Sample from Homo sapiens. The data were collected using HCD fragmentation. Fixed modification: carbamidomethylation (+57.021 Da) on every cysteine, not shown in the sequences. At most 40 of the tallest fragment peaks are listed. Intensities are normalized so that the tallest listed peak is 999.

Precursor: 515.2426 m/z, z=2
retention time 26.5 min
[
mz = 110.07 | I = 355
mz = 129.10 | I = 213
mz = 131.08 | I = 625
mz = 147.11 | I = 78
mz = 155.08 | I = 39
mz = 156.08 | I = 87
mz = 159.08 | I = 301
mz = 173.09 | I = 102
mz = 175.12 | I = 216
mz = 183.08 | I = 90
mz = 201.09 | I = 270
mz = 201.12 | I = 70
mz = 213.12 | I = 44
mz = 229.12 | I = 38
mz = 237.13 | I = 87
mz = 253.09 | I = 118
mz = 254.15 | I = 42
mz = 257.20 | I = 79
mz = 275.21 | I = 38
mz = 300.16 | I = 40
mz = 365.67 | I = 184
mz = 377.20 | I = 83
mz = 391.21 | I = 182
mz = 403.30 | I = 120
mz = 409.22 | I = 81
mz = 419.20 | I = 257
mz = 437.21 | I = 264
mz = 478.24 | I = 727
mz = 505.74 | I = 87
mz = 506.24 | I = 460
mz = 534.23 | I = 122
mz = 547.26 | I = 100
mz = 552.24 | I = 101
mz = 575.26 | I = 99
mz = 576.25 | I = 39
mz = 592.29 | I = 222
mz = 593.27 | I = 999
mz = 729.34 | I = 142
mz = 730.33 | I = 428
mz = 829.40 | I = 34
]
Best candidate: EAVHN(deam)TAMR
Estimated confidence: 0.99
Runners-up: none
Modified residues: deamidation on N5
Elemental formula: C41H68N14O15S
Precursor mass error: -0.3 ppm
Backbone bonds with an ion: 6 of 8
Neutral mass: 1028.471 Da
Peak annotations:
[
mz = 110.07 | I = 355 | annotation = Imm-H
mz = 129.10 | I = 213 | annotation = ?
mz = 131.08 | I = 625 | annotation = ?
mz = 147.11 | I = 78 | annotation = ?
mz = 155.08 | I = 39 | annotation = ?
mz = 156.08 | I = 87 | annotation = ?
mz = 159.08 | I = 301 | annotation = ?
mz = 173.09 | I = 102 | annotation = a2
mz = 175.12 | I = 216 | annotation = y1
mz = 183.08 | I = 90 | annotation = b2-H2O
mz = 201.09 | I = 270 | annotation = b2
mz = 201.12 | I = 70 | annotation = ?
mz = 213.12 | I = 44 | annotation = ?
mz = 229.12 | I = 38 | annotation = ?
mz = 237.13 | I = 87 | annotation = internal-VH
mz = 253.09 | I = 118 | annotation = internal-HN(deam)
mz = 254.15 | I = 42 | annotation = ?
mz = 257.20 | I = 79 | annotation = ?
mz = 275.21 | I = 38 | annotation = ?
mz = 300.16 | I = 40 | annotation = b3
mz = 365.67 | I = 184 | annotation = y6^2
mz = 377.20 | I = 83 | annotation = y3
mz = 391.21 | I = 182 | annotation = ?
mz = 403.30 | I = 120 | annotation = ?
mz = 409.22 | I = 81 | annotation = a4
mz = 419.20 | I = 257 | annotation = b4-H2O
mz = 437.21 | I = 264 | annotation = b4
mz = 478.24 | I = 727 | annotation = y4
mz = 505.74 | I = 87 | annotation = ?
mz = 506.24 | I = 460 | annotation = parent-H2O^2
mz = 534.23 | I = 122 | annotation = b5-H2O
mz = 547.26 | I = 100 | annotation = ?
mz = 552.24 | I = 101 | annotation = b5
mz = 575.26 | I = 99 | annotation = y5-H2O
mz = 576.25 | I = 39 | annotation = ?
mz = 592.29 | I = 222 | annotation = ?
mz = 593.27 | I = 999 | annotation = y5
mz = 729.34 | I = 142 | annotation = ?
mz = 730.33 | I = 428 | annotation = y6
mz = 829.40 | I = 34 | annotation = y7
]